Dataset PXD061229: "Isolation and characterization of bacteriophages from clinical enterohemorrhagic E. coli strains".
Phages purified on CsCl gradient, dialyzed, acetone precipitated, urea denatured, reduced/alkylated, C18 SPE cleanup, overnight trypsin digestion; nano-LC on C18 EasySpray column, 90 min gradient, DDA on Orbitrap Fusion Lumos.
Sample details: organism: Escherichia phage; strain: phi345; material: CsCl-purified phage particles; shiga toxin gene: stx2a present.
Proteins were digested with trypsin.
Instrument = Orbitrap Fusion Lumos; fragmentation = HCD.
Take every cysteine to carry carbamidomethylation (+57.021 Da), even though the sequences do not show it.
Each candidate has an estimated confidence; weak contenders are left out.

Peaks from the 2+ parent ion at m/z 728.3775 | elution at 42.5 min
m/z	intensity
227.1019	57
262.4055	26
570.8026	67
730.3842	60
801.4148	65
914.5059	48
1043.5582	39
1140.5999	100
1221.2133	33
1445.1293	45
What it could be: {"DSLPELAQQAEVR": "high"}
Explained intensity: 81%
Backbone bonds with an ion: 5 of 12
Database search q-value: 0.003
Observed mass: 1454.740 Da
Residues whose order the peaks leave open: D1-L3, Q8-R13
Matched peaks: 227.1019 int PE | 570.8026 y10^2 | 730.3842 y6 | 801.4148 y7 | 914.5059 y8 | 1043.5582 y9 | 1140.5999 y10